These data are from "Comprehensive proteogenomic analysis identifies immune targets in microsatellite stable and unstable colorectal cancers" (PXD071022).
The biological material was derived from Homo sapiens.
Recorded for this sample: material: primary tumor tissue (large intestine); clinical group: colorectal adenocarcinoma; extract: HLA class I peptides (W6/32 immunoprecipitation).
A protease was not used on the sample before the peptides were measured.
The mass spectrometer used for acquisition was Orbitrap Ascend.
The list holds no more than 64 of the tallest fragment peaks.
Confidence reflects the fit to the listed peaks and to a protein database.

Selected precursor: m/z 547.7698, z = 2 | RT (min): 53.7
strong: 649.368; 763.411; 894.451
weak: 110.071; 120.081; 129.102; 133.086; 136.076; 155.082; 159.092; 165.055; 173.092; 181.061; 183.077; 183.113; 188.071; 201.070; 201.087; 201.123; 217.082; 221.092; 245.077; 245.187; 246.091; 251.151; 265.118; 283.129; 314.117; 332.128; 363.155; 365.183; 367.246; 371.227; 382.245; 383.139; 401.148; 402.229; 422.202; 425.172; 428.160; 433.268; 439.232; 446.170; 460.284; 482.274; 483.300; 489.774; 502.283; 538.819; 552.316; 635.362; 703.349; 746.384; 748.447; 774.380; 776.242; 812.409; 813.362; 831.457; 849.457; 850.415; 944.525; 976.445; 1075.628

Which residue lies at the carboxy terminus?
Y = tyrosine.

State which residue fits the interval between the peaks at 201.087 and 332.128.
Peak-to-peak difference 131.041; matches methionine (M), residue mass 131.040.

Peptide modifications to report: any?
No reportable modification.

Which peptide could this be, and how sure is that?
EAMNPIRTY
Estimated probability: 0.99

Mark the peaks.
* 136.076 = imm(Y)
* 173.092 = a2
* 183.077 = b2-18
* 201.087 = b2
* 246.091 = internal-MN
* 265.118 = y2-18
* 283.129 = y2
* 314.117 = b3-18
* 332.128 = b3
* 367.246 = internal-PIR
* 422.202 = y3-17
* 428.160 = b4-18
* 439.232 = y3
* 446.170 = b4
* 552.316 = y4
* 649.368 = y5
* 746.384 = y6-17
* 763.411 = y6
* 812.409 = b7
* 894.451 = y7

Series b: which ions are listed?
b2, b3, b4 and b7.

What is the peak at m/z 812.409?
m/z 812.409 represents b7, namely the first 7 residues (EAMNPIR), charge 1+.

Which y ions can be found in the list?
y2, y3, y4, y5, y6 and y7.

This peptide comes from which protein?
Ephrin type-B receptor 3 (EPHB3, P54753), residues 70 to 78.